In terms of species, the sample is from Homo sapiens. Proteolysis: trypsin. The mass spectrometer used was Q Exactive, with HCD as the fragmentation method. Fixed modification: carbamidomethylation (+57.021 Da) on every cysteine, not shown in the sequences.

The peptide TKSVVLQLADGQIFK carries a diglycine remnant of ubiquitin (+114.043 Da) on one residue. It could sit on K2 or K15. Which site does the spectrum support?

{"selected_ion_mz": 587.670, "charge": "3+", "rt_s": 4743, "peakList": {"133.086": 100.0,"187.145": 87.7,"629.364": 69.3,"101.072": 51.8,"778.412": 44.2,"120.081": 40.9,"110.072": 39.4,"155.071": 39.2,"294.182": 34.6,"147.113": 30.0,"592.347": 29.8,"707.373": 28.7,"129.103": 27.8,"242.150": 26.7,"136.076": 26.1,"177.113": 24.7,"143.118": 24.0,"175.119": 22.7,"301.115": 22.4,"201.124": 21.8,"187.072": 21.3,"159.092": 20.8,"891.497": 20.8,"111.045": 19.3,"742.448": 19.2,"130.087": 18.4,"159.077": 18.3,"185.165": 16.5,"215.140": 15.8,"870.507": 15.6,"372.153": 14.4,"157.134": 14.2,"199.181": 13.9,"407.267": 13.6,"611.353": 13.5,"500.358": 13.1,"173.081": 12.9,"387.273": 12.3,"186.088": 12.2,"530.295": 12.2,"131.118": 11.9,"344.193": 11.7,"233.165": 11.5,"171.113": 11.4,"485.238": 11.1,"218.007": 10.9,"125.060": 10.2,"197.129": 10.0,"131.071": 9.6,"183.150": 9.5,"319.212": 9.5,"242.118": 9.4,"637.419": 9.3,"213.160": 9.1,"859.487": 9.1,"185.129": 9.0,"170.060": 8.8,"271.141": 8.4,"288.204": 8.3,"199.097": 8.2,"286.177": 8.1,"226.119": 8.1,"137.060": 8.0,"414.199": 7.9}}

Localized to K2: TK[GG]SVVLQLADGQIFK. K2 fits y2 at 294.182, b5 at 629.364 and y7 at 778.412; the alternative, K15, fails to.

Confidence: confident, 99%
Ions assigned:
* 101.07 = imm Q
* 120.08 = imm F
* 129.10 = y1-18
* 130.09 = y1-17
* 147.11 = y1
* 286.18 = internal SVV
* 294.18 = y2
* 301.12 = internal DGQ
* 344.19 = b2
* 372.15 = internal ADGQ
* 407.27 = y3
* 414.20 = b3-17
* 530.30 = b4
* 592.35 = y5
* 611.35 = b5-18
* 629.36 = b5
* 707.37 = y6
* 742.45 = b6
* 778.41 = y7
* 870.51 = b7
* 891.50 = y8